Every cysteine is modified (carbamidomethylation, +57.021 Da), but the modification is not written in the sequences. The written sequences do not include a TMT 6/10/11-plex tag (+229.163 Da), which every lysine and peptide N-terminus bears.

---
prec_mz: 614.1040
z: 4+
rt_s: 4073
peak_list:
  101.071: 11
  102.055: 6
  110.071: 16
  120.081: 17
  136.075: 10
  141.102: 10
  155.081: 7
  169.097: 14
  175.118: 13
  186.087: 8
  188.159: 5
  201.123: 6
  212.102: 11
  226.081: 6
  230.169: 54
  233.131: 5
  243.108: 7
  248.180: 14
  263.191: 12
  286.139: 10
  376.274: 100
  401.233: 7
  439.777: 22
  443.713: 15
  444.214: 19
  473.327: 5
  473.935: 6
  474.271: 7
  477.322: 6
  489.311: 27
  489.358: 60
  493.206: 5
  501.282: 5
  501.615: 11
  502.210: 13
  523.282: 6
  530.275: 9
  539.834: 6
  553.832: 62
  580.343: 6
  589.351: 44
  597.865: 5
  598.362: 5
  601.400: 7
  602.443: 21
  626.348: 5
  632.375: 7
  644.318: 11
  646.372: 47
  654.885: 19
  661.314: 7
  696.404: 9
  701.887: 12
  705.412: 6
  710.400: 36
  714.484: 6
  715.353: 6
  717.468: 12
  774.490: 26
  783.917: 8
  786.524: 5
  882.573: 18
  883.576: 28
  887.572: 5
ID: no confident match

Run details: The biological material was derived from Mus musculus. Sample conditions: material: CD4+ T cell blasts; extract: streptavidin affinity purification; mixed: p110δ-AviTag vs control pull-down, unstimulated vs TCR-stimulated. Digest: trypsin. Instrument used: Q Exactive Plus. Fragmentation used: HCD.